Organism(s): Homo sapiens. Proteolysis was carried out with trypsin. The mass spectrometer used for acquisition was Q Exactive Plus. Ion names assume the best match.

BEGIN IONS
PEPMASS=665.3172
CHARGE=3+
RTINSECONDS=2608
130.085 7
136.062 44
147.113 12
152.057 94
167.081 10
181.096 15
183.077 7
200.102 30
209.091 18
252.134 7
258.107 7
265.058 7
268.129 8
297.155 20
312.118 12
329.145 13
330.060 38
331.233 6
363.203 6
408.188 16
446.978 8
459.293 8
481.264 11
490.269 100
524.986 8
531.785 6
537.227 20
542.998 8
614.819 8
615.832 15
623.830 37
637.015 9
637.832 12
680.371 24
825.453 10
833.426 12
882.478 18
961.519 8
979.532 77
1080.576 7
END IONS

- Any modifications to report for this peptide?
  Yes, it carries cyclisation to pyroglutamate on the N-terminus and phosphorylation on S7.

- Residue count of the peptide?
  19 amino acid residues.

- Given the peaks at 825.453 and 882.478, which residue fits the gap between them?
  The observed gap, 57.025, agrees with the residue mass of glycine (G), 57.021.

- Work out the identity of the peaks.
  y1 +K (147.113), y3 +AL (331.233), y4 +Q (459.293), y8 (825.453), y9 +G (882.478), y10 +P (979.532), y10^2 (490.269), y11 +T (1080.576), b2 +(pyro)-QP (209.091), b4 +AQ (408.188), b5 +E (537.227), y1-17 (130.085), y10-18 (961.519), y10-18^2 (481.264), y11-18^2 (531.785), y13-98^2 (623.830), y14-98^2 (680.371), a2 (181.096), a3 (252.134), internal-AQ (200.102), internal-QE (258.107), internal-S(ph)P (265.058), internal-PAQ (297.155), internal-AQE (329.145)

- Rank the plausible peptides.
  (pyro)-QPAQELS(ph)PTPGGTAHQALK
How sure: highly likely
Also possible: (pyro)-QPAQELSPT(ph)PGGTAHQALK (less likely)
Localization is not certain.

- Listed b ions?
  b2, b4 and b5.